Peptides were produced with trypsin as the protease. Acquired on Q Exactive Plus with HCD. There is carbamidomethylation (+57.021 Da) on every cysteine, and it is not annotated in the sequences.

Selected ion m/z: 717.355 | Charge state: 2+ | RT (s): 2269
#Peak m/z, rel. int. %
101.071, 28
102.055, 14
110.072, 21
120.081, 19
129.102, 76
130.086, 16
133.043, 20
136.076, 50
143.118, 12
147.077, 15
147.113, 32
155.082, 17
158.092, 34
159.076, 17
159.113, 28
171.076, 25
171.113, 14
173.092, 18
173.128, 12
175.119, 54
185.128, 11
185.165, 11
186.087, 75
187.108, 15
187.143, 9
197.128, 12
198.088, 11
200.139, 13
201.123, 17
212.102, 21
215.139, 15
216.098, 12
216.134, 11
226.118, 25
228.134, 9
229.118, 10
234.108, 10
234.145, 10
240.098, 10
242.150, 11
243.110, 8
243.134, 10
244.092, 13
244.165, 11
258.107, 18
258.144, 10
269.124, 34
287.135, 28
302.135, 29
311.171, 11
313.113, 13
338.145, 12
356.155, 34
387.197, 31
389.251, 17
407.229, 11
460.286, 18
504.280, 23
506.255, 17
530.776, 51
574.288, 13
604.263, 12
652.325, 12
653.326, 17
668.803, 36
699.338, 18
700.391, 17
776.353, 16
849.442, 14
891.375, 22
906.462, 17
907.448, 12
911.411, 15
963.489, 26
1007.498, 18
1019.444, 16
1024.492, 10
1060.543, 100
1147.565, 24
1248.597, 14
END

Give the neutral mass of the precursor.
Multiplying (m/z − 1.00728) by 2 gives a neutral mass of 1432.695 Da.

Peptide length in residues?
Peptide length = 15 residues.

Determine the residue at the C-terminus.
Residue: lysine (K).

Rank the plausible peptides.
NATSPGGPVFSNASK (prob. 99%)

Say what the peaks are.
1060.543 -> y11, 129.102 -> y1-H2O, 186.087 -> b2, 530.776 -> y11++, 269.124 -> b3-H2O, 356.155 -> b4-H2O, 158.092 -> a2, 147.113 -> y1, 287.135 -> b3, 963.489 -> y10, 1147.565 -> y12, 212.102 -> internal-PGG, 120.081 -> immonium F, 906.462 -> y9, 506.255 -> y5, 653.326 -> y6, 130.086 -> y1-NH3, 849.442 -> y8, 574.288 -> y12++, 311.171 -> internal-GGPV, 216.134 -> y2-H2O, 234.145 -> y2

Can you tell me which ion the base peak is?
Ion y11 is the peak at m/z 1060.543: the last 11 residues (PGGPVFSNASK), charge 1+.

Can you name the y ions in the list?
y1, y2, y5, y6, y8, y9, y10, y11 and y12.

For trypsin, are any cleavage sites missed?
The peptide contains none.